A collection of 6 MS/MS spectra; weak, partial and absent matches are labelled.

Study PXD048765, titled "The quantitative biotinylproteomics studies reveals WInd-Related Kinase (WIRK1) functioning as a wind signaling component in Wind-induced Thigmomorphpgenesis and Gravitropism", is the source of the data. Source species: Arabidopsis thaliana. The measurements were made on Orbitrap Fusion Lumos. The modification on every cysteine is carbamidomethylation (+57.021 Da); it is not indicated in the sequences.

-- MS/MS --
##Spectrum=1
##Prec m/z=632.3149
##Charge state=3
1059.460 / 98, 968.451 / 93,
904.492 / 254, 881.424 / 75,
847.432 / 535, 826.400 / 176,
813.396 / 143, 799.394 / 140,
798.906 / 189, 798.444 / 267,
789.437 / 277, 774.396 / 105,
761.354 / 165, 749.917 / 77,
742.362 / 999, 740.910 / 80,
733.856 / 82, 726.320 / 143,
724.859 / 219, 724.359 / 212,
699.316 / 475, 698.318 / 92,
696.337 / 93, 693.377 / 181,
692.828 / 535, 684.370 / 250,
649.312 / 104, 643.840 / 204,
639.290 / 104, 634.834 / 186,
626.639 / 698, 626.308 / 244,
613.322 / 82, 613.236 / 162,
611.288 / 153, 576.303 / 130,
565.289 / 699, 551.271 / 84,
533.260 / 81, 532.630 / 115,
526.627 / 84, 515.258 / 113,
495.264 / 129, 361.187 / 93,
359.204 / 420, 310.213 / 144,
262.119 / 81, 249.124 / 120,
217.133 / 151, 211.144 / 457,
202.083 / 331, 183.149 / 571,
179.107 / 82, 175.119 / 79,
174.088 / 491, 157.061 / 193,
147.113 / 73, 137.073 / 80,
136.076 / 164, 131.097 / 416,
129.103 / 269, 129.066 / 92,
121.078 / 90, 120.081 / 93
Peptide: NSPIVSSEINKLSS[Phospho]PSR (confidence 80%) / NSPIVSSEINKLS[Phospho]SPSR (confidence 15%)
These differ only in where the modification sits.
From protein: Casein kinase 1-like protein 2 (CKL2, Q9CAI5)
Residues: 428-444
Peak labels (top candidate): 174.088 a2+; 175.119 y1+; 183.149 internal PI-CO; 202.083 b2+; 211.144 internal PI; 310.213 internal PIV; 359.204 y3+; 515.258 y5-H3PO4+; 565.289 y15+++; 576.303 b11-H2O++; 613.236 y5+; 613.322 internal PIVSSE; 626.308 parent-H2O+++; 626.639 parent-NH3+++; 643.840 y12-H3PO4++; 649.312 y11++; 692.828 y12++; 693.377 y13-H3PO4++; 726.320 y6+; 733.856 y13-NH3++; 742.362 y13++; 749.917 y14-H3PO4++; 798.444 y15-H3PO4++; 798.906 y14++; 799.394 y14++ iso1; 847.432 y15++; 968.451 y8+

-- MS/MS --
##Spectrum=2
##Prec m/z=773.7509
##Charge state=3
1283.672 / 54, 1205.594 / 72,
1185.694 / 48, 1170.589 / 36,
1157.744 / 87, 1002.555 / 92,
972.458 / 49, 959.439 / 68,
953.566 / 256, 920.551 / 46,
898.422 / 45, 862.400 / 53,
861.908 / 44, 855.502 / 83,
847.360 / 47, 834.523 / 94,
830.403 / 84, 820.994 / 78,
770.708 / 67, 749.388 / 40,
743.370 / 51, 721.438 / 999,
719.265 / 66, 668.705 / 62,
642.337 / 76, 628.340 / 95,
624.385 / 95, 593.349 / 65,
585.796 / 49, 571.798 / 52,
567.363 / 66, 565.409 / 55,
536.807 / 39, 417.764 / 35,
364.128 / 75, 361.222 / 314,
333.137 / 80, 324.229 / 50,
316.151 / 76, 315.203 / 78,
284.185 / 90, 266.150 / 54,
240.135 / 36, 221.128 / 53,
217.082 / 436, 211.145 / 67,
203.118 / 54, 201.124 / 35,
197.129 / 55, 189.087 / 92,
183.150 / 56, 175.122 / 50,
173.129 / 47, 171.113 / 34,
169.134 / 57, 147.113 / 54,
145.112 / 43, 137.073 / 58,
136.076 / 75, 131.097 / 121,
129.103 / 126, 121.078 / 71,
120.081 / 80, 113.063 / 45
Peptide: SEVPVS[Phospho]PEEKPLLLPGPPVVR (confidence 99%)
Residues whose order the peaks leave open: S1-E2, P4-S6, P7-K10, P11-L13, P17-V20
Peak labels: 169.134 internal VP-CO; 175.122 y1+; 183.150 internal PL-CO; 189.087 a2+; 197.129 internal VP; 211.145 internal PL; 217.082 b2+; 284.185 y5++; 316.151 b3+; 324.229 internal PLL; 361.222 y7++; 364.128 internal PVS[Phospho]; 417.764 y8++; 567.363 y5+; 624.385 y6+; 668.705 y18+++; 719.265 internal PVS[Phospho]PEE; 721.438 y7+; 743.370 b13++; 820.994 y15++; 834.523 y8+; 855.502 y16-H3PO4++; 953.566 y18-H3PO4++; 1002.555 y18++; 1157.744 y11+

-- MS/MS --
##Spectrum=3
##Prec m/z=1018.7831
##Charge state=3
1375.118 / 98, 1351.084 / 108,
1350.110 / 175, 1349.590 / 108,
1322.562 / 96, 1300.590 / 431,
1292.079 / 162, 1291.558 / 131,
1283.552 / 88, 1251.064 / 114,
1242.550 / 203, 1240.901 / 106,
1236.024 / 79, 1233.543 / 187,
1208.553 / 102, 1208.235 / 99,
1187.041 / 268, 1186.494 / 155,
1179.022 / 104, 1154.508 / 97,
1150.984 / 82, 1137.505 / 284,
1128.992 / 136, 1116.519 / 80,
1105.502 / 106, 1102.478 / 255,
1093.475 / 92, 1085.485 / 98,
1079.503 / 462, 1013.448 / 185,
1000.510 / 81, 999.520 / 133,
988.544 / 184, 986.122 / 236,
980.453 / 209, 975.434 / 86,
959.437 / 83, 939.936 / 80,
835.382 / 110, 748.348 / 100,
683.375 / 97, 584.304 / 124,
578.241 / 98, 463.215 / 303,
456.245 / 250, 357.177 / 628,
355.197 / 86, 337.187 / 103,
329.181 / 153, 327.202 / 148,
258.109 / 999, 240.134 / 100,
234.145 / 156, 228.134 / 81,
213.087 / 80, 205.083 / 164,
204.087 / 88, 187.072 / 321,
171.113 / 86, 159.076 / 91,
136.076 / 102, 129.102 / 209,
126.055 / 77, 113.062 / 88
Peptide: DAAVVQVASSEHKS[Phospho]ENNEPFSGLDGGDSK (confidence 45%) / DAAVVQVAS[Phospho]SEHKSENNEPFSGLDGGDSK (confidence 30%) / DAAVVQVASS[Phospho]EHKSENNEPFSGLDGGDSK (confidence 20%)
These differ only in where the modification sits.
Peak labels (top candidate): 129.102 y1-H2O+; 159.076 a2+; 171.113 internal AV; 187.072 b2+; 228.134 internal VQ; 234.145 y2+; 258.109 b3+; 327.202 internal VVQ; 329.181 a4+; 357.177 b4+; 456.245 b5+; 463.215 y5+; 578.241 y6+; 584.304 b6+; 683.375 b7+; 748.348 y8+; 835.382 y9+; 980.453 y28+++; 986.122 parent-H3PO4+++; 1079.503 y11+; 1137.505 y22-H3PO4++; 1150.984 y21++; 1186.494 y22++; 1187.041 y23-H3PO4++; 1208.553 y12+; 1236.024 y23++; 1251.064 y24-H3PO4++; 1300.590 y25-H3PO4++; 1349.590 y25++; 1350.110 y25++ iso1

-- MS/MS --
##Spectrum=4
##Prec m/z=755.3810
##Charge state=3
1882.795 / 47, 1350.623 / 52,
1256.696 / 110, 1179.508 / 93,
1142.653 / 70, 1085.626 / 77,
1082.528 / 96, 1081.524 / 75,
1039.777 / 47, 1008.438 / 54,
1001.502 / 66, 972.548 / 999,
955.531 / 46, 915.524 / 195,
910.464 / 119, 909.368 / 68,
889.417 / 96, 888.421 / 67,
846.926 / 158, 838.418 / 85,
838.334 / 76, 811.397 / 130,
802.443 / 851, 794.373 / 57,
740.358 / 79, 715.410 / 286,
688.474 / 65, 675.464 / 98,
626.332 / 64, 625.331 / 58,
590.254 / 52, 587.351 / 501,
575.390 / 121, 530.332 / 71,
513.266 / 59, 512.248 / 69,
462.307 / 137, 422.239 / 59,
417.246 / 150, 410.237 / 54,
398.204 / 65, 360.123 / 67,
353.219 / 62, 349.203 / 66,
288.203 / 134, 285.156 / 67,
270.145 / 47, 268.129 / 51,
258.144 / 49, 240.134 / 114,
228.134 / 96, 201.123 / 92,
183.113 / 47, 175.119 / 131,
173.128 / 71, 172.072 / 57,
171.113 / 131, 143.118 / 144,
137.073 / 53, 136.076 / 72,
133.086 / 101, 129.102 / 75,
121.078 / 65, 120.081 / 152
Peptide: S[Phospho]ASGLNLDAVNGLGLSQGLELR (confidence 60%) / SAS[Phospho]GLNLDAVNGLGLSQGLELR (confidence 40%)
These differ only in where the modification sits.
Peak labels (top candidate): 143.118 internal GL-CO; 171.113 internal GL; 172.072 internal NG; 173.128 internal LS-CO; 175.119 y1+; 183.113 internal LS-H2O; 201.123 internal LS; 228.134 internal LN; 240.134 internal SGL-H2O; 258.144 internal SGL; 285.156 internal GLN; 288.203 y2+; 349.203 y6-H2O++; 398.204 b5-H3PO4+; 417.246 y3+; 512.248 b6-H3PO4+; 530.332 y4+; 587.351 y5+; 625.331 b7-H3PO4+; 715.410 y6+; 740.358 b8-H3PO4+; 802.443 y7+; 811.397 b9-H3PO4+; 838.334 b8+; 909.368 b9+; 910.464 b10-H3PO4+; 915.524 y8+; 972.548 y9+; 1008.438 b10+; 1081.524 b12-H3PO4+; 1082.528 b12-H3PO4+ iso1; 1085.626 y10+; 1142.653 y11+; 1179.508 b12+; 1256.696 y12+

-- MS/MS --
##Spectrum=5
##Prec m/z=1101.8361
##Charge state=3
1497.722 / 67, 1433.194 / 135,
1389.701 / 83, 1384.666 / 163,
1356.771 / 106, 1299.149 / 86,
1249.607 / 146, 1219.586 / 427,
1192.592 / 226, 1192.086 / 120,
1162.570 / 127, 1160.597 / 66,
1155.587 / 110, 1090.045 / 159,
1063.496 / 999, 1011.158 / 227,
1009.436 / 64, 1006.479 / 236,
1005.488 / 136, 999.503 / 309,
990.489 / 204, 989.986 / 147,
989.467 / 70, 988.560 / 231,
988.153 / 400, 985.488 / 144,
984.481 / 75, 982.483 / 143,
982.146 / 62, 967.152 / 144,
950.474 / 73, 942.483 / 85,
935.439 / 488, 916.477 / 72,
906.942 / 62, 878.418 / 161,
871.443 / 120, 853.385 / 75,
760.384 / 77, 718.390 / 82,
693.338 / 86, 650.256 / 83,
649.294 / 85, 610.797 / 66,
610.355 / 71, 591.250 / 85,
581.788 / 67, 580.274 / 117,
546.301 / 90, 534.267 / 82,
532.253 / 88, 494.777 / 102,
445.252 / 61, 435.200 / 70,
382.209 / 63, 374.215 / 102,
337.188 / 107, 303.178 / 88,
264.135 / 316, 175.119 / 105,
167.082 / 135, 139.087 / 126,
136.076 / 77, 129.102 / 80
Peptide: SSS[Phospho]PPGNVDGFSIGKSETSGLGVGAGGQM[Oxidation]TAAQR (confidence 60%) / SS[Phospho]SPPGNVDGFSIGKSETSGLGVGAGGQM[Oxidation]TAAQR (confidence 30%) / S[Phospho]SSPPGNVDGFSIGKSETSGLGVGAGGQM[Oxidation]TAAQR (confidence 10%)
These differ only in where the modification sits.
From protein: DNA-damage-repair/toleration protein 111 (DRT111, P42698)
Residues: 187-220
Peak labels (top candidate): 175.119 y1+; 303.178 y2+; 374.215 y3+; 445.252 y4+; 532.253 y11++; 546.301 y5+; 580.274 internal PPGNVD; 581.788 y12++; 693.338 y6+; 871.443 y9-CH4SO+; 878.418 y8+; 935.439 y9+; 942.483 y10-CH4SO+; 988.153 y31+++; 989.986 y21++; 990.489 y21++ iso1; 999.503 y11-CH4SO+; 1006.479 y10+; 1063.496 y11+; 1090.045 y23++; 1155.587 y13-CH4SO+; 1162.570 y12+; 1192.086 y25++; 1192.592 y25++ iso1; 1219.586 y13+; 1249.607 y26++; 1299.149 y27++; 1384.666 y29++; 1389.701 y15+; 1433.194 y30++

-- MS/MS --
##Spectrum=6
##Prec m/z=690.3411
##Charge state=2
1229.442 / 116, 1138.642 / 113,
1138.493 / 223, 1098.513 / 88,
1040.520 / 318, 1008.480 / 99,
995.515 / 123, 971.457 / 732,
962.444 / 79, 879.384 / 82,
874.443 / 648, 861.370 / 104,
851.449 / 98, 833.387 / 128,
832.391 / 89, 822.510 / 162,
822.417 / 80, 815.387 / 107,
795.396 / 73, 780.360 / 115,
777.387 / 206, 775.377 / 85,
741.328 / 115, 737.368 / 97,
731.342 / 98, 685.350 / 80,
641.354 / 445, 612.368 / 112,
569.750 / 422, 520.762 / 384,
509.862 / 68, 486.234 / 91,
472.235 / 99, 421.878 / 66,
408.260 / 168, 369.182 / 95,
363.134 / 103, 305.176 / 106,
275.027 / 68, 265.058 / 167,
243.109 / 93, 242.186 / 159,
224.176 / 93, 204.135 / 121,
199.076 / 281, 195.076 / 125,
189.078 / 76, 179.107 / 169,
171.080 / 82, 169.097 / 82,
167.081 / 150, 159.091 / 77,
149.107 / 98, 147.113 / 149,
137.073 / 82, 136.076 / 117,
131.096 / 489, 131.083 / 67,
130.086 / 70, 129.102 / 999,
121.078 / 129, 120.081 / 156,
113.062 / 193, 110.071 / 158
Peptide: not identified